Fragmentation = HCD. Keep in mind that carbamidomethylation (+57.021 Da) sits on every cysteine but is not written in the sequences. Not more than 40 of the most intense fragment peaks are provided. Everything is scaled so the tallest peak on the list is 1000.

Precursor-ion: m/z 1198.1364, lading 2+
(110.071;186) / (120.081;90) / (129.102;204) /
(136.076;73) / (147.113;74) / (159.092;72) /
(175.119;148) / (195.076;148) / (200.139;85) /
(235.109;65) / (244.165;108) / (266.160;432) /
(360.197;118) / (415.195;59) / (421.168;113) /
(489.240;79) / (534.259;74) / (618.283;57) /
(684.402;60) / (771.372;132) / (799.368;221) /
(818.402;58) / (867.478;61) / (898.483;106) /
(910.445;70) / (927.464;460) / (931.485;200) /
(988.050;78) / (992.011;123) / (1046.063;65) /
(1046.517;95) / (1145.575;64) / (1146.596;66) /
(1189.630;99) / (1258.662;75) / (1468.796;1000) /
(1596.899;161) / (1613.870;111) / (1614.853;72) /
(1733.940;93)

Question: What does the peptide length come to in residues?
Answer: 21 residues in total.

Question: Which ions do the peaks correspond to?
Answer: 175.119: y1 +R | 360.197: y3 +GQ | 489.240: y4 +E | 618.283: y5 +E | 818.402: y7 +TV | 931.485: y8 +L | 1046.517: y9 +D | 1145.575: y10 +V | 1258.662: y11 +L | 1468.796: y13 +PL | 1596.899: y14 +K | 1733.940: y15 +H | 867.478: y15 2+ | 988.050: y17 2+ +LQ | 235.109: b2 +SF | 421.168: b4 +AD | 534.259: b5 +L | 799.368: b7 +QH | 927.464: b8 +K | 910.445: b8-NH3 | 771.372: a7 | 1189.630: precursor-NH3 2+ | 266.160: int HK | 110.071: imm. H | 120.081: imm. F

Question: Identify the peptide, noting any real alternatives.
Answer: SFADLQHKPLLVDLTVEEGQR
Estimated probability: 99%

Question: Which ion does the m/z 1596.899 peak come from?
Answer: mz=1596.899; ion=y14; description=the last 14 residues (KPLLVDLTVEEGQR), charge 1+

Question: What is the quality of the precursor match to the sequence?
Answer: The m/z calculates to 1198.1344, so the error is +1.6 ppm.